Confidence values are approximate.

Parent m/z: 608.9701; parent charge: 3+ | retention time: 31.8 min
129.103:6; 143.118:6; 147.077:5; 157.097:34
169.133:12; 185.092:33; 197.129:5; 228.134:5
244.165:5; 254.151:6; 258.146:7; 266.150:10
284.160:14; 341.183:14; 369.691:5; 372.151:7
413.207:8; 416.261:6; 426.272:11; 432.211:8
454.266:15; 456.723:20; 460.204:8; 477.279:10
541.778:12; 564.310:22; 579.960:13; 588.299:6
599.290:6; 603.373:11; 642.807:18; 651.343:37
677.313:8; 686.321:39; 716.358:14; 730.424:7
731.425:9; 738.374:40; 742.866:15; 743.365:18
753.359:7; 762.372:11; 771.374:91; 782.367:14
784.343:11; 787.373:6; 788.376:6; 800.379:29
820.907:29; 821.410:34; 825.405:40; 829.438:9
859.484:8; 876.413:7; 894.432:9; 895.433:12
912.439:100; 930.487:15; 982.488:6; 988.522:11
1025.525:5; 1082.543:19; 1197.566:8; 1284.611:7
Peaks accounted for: 912.439 (y_9), 771.374 (y_16 2+), 825.405 (y_8), 738.374 (y_7), 686.321 (y_14 2+), 651.343 (y_6), 821.410 (y_17 2+ isotope), 157.097 (a_2), 185.092 (b_2), 800.379 (b_9), 820.907 (y_17 2+), 564.310 (y_5), 456.723 (y_9 2+), 1082.543 (y_11), 642.807 (y_13 2+), 743.365 (b_8), 454.266 (b_5), 742.866 (y_15 2+), 341.183 (b_4), 284.160 (b_3), 782.367 (b_9-H2O), 579.960 (y_18 3+), 541.778 (y_11 2+), 169.133 (PV-CO internal), 426.272 (a_5), 762.372 (y_16-H2O 2+), 477.279 (y_4), 266.150 (b_3-H2O), 894.432 (y_9-H2O), 677.313 (y_14-H2O 2+), 1197.566 (y_12), 413.207 (y_8 2+), 1284.611 (y_13), 258.146 (GLS internal), 254.151 (PVG internal), 982.488 (b_11-H2O), 129.103 (y_1-H2O), 599.290 (y_12 2+), 1025.525 (y_10), 369.691 (y_7 2+), 197.129 (PV internal)
Candidates, best first:
  SPVGLSSDGISSSSSSSRK, 99%
Mods: none; Formula: C72H125N23O32; Calculated mass: 1823.8861 Da; Mass error: +1.3 ppm; Share of listed intensity explained: 82%; Backbone bonds with an ion: 15 of 18; Protein: Cyclin-T2 (CCNT2, O60583); Taxon: Homo sapiens; Residues whose order the peaks leave open: S16-K19

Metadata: The sample was taken from Homo sapiens. Sample details: strain: U2OS; treatment: hydroxyurea; time: 24 h; extract: His10-SUMO-2 conjugate purification (denaturing). The protein sample was treated with trypsin for digestion. Fragment ions were generated by HCD.